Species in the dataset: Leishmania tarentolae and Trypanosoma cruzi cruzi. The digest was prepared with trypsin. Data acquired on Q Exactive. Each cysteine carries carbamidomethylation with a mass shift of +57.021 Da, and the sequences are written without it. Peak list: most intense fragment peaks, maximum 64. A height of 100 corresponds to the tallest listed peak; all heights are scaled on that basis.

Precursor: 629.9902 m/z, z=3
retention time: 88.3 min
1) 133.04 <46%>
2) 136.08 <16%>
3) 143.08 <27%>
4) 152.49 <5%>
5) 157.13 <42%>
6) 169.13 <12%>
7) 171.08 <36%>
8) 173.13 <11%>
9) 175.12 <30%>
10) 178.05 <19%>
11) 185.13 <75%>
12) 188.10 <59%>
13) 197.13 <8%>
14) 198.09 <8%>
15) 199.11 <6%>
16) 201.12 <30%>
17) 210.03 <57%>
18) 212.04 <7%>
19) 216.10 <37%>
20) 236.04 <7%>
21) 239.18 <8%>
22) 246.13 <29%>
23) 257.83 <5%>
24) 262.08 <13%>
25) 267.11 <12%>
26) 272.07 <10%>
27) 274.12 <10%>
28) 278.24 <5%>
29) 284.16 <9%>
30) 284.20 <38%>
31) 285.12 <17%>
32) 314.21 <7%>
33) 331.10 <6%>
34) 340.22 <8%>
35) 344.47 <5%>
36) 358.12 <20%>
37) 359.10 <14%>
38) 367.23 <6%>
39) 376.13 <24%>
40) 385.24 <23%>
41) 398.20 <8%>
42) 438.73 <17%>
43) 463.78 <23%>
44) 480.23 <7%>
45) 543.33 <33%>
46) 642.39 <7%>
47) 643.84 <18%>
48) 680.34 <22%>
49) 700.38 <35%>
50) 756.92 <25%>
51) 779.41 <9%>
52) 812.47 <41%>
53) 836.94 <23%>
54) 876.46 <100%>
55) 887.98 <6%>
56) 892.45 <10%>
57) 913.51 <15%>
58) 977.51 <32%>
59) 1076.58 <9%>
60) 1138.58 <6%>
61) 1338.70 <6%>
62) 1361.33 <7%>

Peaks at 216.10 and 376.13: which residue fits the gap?
Taking the difference yields 160.03, in agreement with cysteine (C) with carbamidomethylation, residue mass 160.03.

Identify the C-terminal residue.
Arginine, symbol R.

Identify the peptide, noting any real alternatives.
NTCILMNDQRVPLGTR
Confidence in the match: confident, 99%

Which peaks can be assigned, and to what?
133.04 imm(C(cam)); 175.12 y1+; 188.10 a2+; 198.09 b2-H2O+; 216.10 b2+; 358.12 b3-H2O+; 359.10 b3-NH3+; 367.23 internal VPLG; 376.13 b3+; 463.78 y8++; 543.33 y5+; 642.39 y6+; 643.84 y11++; 700.38 y12++; 756.92 y13++; 836.94 y14++; 1138.58 y10-NH3+
Probable second peptide in the scan: ALVTPVSLM[+15.9949]SAR (2+), giving 185.13 b2+; 284.20 b3+; 385.24 b4+; 480.23 y4+; 680.34 y6+; 779.41 y7+; 876.46 y8+; 977.51 y9+; 1076.58 y10+